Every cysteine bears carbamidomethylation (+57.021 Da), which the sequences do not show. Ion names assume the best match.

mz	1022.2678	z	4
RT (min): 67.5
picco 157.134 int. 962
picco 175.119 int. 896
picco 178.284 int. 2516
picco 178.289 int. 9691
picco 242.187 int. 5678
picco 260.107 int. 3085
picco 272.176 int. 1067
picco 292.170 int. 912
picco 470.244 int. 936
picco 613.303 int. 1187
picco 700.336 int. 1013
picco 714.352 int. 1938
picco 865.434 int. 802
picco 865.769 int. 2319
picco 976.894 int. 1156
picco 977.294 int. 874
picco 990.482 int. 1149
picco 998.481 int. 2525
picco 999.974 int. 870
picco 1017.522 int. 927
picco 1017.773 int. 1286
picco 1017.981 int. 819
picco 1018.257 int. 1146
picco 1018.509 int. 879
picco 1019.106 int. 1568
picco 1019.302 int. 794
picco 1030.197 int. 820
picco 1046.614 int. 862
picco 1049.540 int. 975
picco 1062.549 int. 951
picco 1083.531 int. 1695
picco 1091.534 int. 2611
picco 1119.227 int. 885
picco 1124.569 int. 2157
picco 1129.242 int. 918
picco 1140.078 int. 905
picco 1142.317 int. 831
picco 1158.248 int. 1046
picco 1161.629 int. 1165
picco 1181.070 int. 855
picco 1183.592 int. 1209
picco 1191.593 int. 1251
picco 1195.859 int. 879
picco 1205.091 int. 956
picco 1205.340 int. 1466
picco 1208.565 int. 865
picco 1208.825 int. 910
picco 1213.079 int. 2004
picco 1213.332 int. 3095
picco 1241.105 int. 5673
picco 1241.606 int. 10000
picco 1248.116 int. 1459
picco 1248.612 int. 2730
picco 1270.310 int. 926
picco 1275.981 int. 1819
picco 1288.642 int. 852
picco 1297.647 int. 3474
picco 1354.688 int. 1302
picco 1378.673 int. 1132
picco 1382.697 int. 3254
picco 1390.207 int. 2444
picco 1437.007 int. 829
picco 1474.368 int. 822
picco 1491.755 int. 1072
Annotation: 998.481 -> y16^2+, 1091.534 -> y18^2+ +SV, 1191.593 -> y20^2+ +SL, 1248.612 -> y21^2+ +N, 1390.207 -> y24^2+ +GLI, 260.107 -> b2 +VC, 470.244 -> b4 +PI, 700.336 -> b6 +ET
Top hit: VCPIETPEGPNIGLINSLSVYAQTNEYGFLETP(ox)YRK
Posterior probability: 0.25
Observed mass: 4085.042 Da

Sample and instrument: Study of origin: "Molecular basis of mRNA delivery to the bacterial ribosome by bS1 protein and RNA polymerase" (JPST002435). Sample organism: Escherichia coli. Sample details: fraction: peptide SEC fraction 5. Proteins were digested with trypsin. Fragmentation: HCD; instrument: Orbitrap Fusion Lumos.